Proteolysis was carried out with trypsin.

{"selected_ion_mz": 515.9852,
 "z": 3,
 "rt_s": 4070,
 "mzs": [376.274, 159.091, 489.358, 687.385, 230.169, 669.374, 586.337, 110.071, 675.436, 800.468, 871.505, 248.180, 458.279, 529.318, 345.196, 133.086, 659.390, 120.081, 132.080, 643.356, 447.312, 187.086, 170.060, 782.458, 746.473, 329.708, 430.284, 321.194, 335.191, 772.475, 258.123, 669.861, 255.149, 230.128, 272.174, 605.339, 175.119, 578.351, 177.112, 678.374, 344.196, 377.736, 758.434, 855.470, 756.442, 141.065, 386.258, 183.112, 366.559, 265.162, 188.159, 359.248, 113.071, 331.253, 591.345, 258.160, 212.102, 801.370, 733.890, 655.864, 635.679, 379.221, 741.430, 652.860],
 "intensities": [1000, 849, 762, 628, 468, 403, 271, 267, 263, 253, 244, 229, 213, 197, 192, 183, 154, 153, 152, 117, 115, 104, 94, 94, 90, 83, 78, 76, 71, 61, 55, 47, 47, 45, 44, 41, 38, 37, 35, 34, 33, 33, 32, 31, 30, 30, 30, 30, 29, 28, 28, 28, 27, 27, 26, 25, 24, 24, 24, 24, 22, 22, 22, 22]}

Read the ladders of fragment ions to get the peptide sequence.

Precursor neutral mass is 1544.934 Da (m/z 515.9852, charge state 3+).

The y series is read from the C-terminus and starts from water plus a proton (19.018):
y1 376.274: +357.256 = K(+229.16)
y2 489.358: +113.084 = L/I
y3 675.436: +186.078 = W
y4 746.473: +71.037 = A
Remainder from the last y ion to MH+: 799.47 = an unassigned stretch

Take a proton (1.007) as the start and read the b series from the N-terminus:
b1 345.196: +344.189 = D with the terminal +229.16
b2 458.279: +113.083 = L/I
b3 529.318: +71.039 = A
b4 586.337: +57.019 = G
b5 687.385: +101.048 = T
b6 800.468: +113.083 = L/I
b7 871.505: +71.037 = A
Delta mass, final b ion to full peptide (MH+ minus water): 656.43 = an unassigned stretch

Peptide: (tmt)-DIAGTLAWLK(tmt) | calculated mass: 1544.933 Da. The mass differences alone cannot distinguish L from I.

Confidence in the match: almost certain
Marked peaks: [(376.274, "y1"), (159.091, "immonium W"), (489.358, "y2"), (687.385, "b5"), (230.169, "intact tag"), (669.374, "b5-H2O"), (586.337, "b4"), (675.436, "y3"), (800.468, "b6"), (871.505, "b7"), (458.279, "b2"), (529.318, "b3"), (345.196, "b1"), (659.390, "a5"), (782.458, "b6-H2O"), (746.473, "y4"), (329.708, "y3-NH3++"), (430.284, "y5++"), (772.475, "a6"), (258.123, "int. AW"), (230.128, "int. AW-CO"), (359.248, "y1-NH3")]